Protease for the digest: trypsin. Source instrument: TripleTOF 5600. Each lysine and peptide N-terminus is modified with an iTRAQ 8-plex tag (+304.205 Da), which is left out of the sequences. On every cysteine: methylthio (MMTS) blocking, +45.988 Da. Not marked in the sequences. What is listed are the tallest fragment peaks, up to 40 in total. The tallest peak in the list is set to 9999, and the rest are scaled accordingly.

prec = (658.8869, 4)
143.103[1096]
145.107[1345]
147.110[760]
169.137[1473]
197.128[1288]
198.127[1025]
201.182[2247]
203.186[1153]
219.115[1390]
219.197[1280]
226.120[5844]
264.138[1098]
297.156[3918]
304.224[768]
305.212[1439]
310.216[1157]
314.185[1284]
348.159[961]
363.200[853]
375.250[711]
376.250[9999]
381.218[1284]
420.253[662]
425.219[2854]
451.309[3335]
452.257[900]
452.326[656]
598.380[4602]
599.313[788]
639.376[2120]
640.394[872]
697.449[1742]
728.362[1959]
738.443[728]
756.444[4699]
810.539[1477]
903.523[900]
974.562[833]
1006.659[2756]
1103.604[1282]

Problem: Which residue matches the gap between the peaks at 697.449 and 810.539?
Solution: The separation is 113.090, consistent with leucine or isoleucine (L/I) at residue mass 113.084.

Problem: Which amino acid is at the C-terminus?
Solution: K, that is, lysine.

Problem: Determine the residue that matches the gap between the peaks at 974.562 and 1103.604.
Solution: The interval measures 129.042 and matches glutamate (E), residue mass 129.043.

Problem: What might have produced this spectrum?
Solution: APPSVFAEVPQAQPVLVFK (prob. 99%)

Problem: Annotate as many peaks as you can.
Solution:
ion	m/z
int. VP	197.128
int. PQ	226.120
int. PQA	297.156
tag ion	305.212
b1	376.250
y2	598.380
int. PPSVFA	599.313
b4-18	639.376
y3	697.449
b5-18	738.443
y4	810.539
b6	903.523
b7	974.562
y6	1006.659
b8	1103.604